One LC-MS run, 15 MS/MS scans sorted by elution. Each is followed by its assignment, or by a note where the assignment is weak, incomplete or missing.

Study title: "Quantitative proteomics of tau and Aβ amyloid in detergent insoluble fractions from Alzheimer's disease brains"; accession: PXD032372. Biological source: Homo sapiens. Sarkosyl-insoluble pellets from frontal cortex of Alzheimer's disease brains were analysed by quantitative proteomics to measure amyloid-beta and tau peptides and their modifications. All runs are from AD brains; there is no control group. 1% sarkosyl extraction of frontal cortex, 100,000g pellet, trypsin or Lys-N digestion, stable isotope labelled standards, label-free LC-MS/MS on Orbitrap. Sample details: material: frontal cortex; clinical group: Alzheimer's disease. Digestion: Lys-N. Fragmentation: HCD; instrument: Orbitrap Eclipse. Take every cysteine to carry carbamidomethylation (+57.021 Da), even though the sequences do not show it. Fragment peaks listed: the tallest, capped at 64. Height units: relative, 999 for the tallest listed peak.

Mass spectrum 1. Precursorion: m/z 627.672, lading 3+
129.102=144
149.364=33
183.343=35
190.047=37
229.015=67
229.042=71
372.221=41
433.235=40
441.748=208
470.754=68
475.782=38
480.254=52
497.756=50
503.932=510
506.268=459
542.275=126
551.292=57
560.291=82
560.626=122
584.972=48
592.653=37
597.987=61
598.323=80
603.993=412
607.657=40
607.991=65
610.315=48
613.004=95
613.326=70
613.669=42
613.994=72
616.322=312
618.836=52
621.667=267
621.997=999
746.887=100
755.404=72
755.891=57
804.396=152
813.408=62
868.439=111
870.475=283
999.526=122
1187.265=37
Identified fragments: y7²⁺ at 441.748, y8²⁺ at 506.268, y12²⁺ at 755.404, y12³⁺ at 503.932, y13³⁺ at 542.275, y14³⁺ at 584.972, b2²⁺ at 129.102, b3 at 372.221, b7 at 870.475, b8 at 999.526, y7-NH3²⁺ at 433.235, y8-NH3²⁺ at 497.756, y12-NH3²⁺ at 746.887, y13-NH3²⁺ at 804.396, y14-NH3²⁺ at 868.439, b10-H2O²⁺ at 610.315, parent-H2O³⁺ at 621.667, parent-NH3³⁺ at 621.997
Match: KKDLRNDEHTRRELA
ID confidence: good
Other candidates: n/a
Modifications: none | Organism: Homo sapiens | Order taken from the database: L4-D7, H9-A15

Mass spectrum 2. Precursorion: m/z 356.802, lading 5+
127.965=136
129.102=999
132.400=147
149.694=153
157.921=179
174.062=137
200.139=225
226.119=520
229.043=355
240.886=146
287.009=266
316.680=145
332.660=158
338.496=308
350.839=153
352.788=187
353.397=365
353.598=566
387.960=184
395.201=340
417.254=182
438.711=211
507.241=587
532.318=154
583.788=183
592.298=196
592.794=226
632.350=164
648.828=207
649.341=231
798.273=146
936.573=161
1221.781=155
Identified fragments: y3 at 417.254, y5 at 632.350, y5²⁺ at 316.680, y7²⁺ at 438.711, y8²⁺ at 507.241, y8³⁺ at 338.496, y10²⁺ at 592.298, y10³⁺ at 395.201, y11²⁺ at 648.828, y1-H2O at 129.102, y10-NH3²⁺ at 583.788, b2-NH3 at 226.119, parent-NH3⁵⁺ at 353.397, parent-NH3⁵⁺ iso1 at 353.598
Match: KNIKLGIHEDSQNRK
ID confidence: good
Other candidates: n/a
Modifications: none | Organism: Homo sapiens | Order taken from the database: K1-K4, G6-I7, E9-D10, S11-Q12, N13-K15

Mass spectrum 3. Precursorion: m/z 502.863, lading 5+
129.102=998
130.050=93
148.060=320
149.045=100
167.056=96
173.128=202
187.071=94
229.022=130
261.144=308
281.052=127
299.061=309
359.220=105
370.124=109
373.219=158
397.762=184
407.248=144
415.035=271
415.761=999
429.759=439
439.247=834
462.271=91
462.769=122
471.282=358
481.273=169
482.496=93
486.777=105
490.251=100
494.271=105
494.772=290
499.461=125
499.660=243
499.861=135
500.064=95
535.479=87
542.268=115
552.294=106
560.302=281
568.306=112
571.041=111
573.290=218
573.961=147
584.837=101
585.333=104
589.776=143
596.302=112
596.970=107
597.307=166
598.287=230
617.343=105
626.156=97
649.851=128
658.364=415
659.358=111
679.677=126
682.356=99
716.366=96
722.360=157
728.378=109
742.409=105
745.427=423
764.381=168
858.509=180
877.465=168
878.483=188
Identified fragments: y1 at 148.060, y9²⁺ at 560.302, y11²⁺ at 658.364, y11³⁺ at 439.247, y15³⁺ at 573.290, y16³⁺ at 596.970, b5 at 585.333, b9²⁺ at 490.251, b11²⁺ at 598.287, y1-H2O at 130.050, y11-NH3²⁺ at 649.851, b5-NH3 at 568.306, b11-NH3²⁺ at 589.776, parent-NH3⁵⁺ at 499.461, parent-NH3⁵⁺ iso1 at 499.660, parent-NH3⁵⁺ iso2 at 499.861, parent-NH3⁵⁺ iso3 at 500.064, y16³⁺ iso1 at 597.307
Match: KTVQQHAGETDPVTTMRAVRRE
ID confidence: good
Other candidates: n/a
Modifications: none | Organism: Homo sapiens | Order taken from the database: K1-Q5, G8-E9, T10-D11, P12-V13, T14-R21

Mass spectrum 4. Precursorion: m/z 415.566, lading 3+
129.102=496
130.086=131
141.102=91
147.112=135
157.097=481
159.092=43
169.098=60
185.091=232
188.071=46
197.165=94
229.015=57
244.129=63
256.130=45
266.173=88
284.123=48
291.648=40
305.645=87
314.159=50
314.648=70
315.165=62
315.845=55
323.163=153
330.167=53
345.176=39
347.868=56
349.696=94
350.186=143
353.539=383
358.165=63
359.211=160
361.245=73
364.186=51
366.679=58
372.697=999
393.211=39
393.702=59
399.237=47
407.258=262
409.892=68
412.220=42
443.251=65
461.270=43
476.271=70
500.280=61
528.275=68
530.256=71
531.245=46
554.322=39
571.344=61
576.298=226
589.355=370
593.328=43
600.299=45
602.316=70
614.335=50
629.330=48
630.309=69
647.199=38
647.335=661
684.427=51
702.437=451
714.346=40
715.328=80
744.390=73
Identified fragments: no ion series assigned
Match: no confident match

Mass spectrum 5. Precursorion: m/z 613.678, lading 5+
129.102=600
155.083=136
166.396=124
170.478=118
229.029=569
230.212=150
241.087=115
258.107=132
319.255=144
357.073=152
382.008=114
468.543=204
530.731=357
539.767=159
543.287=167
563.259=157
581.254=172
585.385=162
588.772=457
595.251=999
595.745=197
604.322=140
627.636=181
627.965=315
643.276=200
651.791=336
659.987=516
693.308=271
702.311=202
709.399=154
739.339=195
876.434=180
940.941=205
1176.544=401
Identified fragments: y10 at 1176.544, y10²⁺ at 588.772, y13²⁺ at 739.339, b8²⁺ at 530.731, b9²⁺ at 595.251, b10²⁺ at 651.791, b11²⁺ at 702.311, b11³⁺ at 468.543, b10-NH3²⁺ at 643.276, b11-H2O²⁺ at 693.308, QE internal at 258.107
Match: KM(ox)EFHDQQELTPSTAEPSDQKEKESE
ID confidence: tentative
Other candidates: n/a

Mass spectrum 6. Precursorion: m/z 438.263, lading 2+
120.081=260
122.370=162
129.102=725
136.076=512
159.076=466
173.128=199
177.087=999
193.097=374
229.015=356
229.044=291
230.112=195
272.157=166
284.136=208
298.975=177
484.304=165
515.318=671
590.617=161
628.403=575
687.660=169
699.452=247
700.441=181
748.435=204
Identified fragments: y2 at 177.087, b5 at 515.318, b6 at 628.403, b7 at 699.452, y2-H2O at 159.076, y3-H2O at 230.112
Match: KSLSVIASA
ID confidence: good
Other candidates: n/a
Modifications: none | Organism: Homo sapiens | Order taken from the database: K1-V5, S8-A9

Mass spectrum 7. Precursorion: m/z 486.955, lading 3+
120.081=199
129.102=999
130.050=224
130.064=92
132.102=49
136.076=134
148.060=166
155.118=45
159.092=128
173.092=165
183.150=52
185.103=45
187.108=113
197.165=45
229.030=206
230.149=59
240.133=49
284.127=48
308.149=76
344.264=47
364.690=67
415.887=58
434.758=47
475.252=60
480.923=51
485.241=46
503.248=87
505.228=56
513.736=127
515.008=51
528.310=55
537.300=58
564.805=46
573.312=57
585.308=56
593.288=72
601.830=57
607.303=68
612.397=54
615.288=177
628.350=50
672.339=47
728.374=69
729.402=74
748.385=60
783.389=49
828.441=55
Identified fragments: no ion series assigned
Match: not identified

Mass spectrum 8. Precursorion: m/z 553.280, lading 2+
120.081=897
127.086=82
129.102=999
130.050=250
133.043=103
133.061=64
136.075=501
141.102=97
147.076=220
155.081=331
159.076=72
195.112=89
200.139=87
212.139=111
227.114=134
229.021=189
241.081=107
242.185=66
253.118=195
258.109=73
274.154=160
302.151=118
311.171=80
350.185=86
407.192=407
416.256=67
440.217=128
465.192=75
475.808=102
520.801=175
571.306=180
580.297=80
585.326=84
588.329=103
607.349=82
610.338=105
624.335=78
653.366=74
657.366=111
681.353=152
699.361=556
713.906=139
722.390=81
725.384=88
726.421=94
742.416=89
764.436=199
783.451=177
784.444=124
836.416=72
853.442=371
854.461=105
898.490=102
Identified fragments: y2 at 253.118, y4 at 407.192, b2 at 200.139, b5 at 571.306, b6 at 699.361, b6²⁺ at 350.185, b8 at 853.442, b3-H2O at 311.171, b4-H2O at 440.217, b6-H2O at 681.353, b8-NH3 at 836.416, PGF internal at 302.151, imm(F) at 120.081
Match: KAEELQPGFS
ID confidence: good
Other candidates: n/a
Modifications: none | Organism: Homo sapiens | Order taken from the database: K1-A2, E3-L5, P7-G8, F9-S10

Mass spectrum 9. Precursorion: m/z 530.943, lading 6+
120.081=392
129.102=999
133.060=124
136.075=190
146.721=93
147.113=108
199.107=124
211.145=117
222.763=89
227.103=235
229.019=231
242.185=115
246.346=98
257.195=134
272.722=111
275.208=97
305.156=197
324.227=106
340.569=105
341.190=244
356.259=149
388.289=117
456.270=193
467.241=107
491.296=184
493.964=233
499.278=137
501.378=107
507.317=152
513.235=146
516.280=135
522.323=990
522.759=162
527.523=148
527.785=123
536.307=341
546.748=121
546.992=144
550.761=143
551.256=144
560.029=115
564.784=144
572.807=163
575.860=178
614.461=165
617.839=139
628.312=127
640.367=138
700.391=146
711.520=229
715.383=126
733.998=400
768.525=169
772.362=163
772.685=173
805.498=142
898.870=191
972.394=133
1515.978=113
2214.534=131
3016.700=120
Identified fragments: no ion series assigned
Match: unknown

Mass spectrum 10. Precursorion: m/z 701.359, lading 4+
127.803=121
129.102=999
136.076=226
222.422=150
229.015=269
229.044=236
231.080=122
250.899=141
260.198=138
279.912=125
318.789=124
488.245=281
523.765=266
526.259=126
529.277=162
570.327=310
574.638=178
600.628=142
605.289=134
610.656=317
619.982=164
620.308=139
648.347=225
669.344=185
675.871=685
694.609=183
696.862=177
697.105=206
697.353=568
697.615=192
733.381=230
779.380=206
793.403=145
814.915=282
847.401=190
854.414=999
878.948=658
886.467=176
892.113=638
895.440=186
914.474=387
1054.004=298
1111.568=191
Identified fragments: y2 at 260.198, y13²⁺ at 675.871, y14²⁺ at 733.381, y15²⁺ at 814.915, y17²⁺ at 878.948, y18²⁺ at 914.474, y24³⁺ at 854.414, y25³⁺ at 892.113, b8²⁺ at 488.245, b9²⁺ at 523.765, b20²⁺ at 1054.004, y1-H2O at 129.102, parent-H2O⁴⁺ at 696.862, parent-NH3⁴⁺ at 697.105, imm(Y) at 136.076, parent-NH3⁴⁺ iso1 at 697.353
Match: KIFRDGEEAGAYDGPRTADGIVSHLK
ID confidence: good
Other candidates: n/a
Modifications: none | Organism: Homo sapiens | Order taken from the database: F3-E8, G10-A11, G14-G20, I21-H24, L25-K26

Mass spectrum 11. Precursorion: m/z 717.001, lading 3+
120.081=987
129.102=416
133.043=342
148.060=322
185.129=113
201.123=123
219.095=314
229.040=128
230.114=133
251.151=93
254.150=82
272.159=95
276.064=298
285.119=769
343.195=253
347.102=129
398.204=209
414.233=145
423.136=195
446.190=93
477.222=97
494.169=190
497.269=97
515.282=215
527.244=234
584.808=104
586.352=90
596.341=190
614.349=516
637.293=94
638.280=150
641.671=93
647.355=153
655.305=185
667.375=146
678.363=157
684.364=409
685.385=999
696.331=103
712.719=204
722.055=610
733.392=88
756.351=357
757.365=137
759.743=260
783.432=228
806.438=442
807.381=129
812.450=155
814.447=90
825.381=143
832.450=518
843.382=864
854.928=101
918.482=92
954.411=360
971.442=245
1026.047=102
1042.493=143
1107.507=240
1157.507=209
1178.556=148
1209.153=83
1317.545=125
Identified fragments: y1 at 148.060, y2 at 285.119, y3 at 398.204, y4 at 527.244, y5 at 655.305, y6 at 756.351, y7 at 843.382, y8 at 971.442, y10 at 1157.507, y11 at 1317.545, b3 at 343.195, b4 at 414.233, b5 at 515.282, b6 at 614.349, b7 at 685.385, b8 at 832.450, b10 at 1107.507, b11 at 1178.556, y5-H2O at 637.293, y5-NH3 at 638.280, y7-H2O at 825.381, y8-NH3 at 954.411, y8-H2O²⁺ at 477.222, b5-H2O at 497.269, b6-H2O at 596.341, b7-H2O at 667.375, b8-H2O at 814.447, a6 at 586.352, TV internal at 201.123, TQ internal at 230.114, IH internal at 251.151, VAT-H2O internal at 254.150, VAT internal at 272.159, CD internal at 276.064, CDA internal at 347.102, FCD internal at 423.136, STQE internal at 446.190, AFCD internal at 494.169, imm(F) at 120.081, imm(C(cam)) at 133.043
Match: KDVATVAFCDAQSTQEIHE
ID confidence: firm
Other candidates: n/a
Modifications: only the fixed ones | Organism: Homo sapiens | Order taken from the database: K1-V3

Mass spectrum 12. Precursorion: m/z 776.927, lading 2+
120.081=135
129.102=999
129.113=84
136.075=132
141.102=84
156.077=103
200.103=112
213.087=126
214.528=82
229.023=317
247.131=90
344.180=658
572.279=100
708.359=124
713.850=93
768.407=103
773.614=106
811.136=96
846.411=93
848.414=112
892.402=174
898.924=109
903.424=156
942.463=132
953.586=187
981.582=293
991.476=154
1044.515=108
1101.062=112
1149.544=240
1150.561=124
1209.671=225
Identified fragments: y2 at 247.131, y3 at 344.180, y5 at 572.279, y7 at 768.407, b9 at 981.582, b11 at 1209.671, a9 at 953.586, imm(R) at 129.113
Match: KSRLQTAPVPMPDL
ID confidence: good
Other candidates: n/a
Modifications: none | Organism: Homo sapiens | Order taken from the database: K1-A7, P8-V9, P10-M11, D13-L14

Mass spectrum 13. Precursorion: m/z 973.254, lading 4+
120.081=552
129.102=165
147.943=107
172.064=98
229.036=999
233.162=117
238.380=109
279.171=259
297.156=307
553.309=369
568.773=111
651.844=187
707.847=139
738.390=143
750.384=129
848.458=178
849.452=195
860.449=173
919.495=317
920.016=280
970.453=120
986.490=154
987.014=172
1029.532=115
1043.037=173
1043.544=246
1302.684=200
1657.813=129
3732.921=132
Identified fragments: y2 at 279.171, b5 at 553.309, b8 at 848.458, b12 at 1302.684, b12²⁺ at 651.844, b19²⁺ at 986.490, b20²⁺ at 1043.037, y19-H2O²⁺ at 1043.544, b2-H2O²⁺ at 120.081, PQA internal at 297.156
Match: KQPQAPPTPQQTPSTQAQGLPAQAQATPQHQQQLFL
ID confidence: tentative
Other candidates: n/a

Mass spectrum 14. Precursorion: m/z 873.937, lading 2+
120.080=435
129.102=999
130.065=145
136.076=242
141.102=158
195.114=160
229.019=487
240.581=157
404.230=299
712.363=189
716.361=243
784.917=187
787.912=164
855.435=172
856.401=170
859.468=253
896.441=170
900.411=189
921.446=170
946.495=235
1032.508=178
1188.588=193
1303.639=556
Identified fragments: b3 at 404.230, b6 at 716.361, b10 at 1188.588, b11 at 1303.639, imm(F) at 120.080
Match: KFQPQSPDFLDITNP
ID confidence: good
Other candidates: n/a
Modifications: none | Organism: Homo sapiens | Order taken from the database: K1-Q3, P4-S6, P7-L10, I12-P15

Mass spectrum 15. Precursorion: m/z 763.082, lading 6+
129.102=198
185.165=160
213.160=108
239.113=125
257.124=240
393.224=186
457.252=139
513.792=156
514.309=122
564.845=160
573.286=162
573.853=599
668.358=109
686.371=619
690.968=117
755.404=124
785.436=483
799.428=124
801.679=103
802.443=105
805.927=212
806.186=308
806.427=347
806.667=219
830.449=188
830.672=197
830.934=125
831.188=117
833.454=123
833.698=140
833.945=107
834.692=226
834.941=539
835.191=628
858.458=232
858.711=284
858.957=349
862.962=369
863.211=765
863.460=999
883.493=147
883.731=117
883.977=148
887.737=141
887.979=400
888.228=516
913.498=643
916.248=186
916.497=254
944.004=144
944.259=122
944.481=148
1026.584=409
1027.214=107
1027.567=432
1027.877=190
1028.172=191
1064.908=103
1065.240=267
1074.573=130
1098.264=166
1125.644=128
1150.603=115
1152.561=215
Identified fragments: y2 at 257.124, y10²⁺ at 573.853, b5 at 573.286, b6 at 686.371, b7 at 785.436, b7²⁺ at 393.224, b8 at 913.498, b8²⁺ at 457.252, b9 at 1026.584, b9²⁺ at 513.792, b10 at 1125.644, y2-H2O at 239.113, y10-H2O²⁺ at 564.845, b6-H2O at 668.358
Match: KSEVELVQLVIDGVNYLIDCERRLERGQDIRIPTPVIHT
ID confidence: tentative
Other candidates: n/a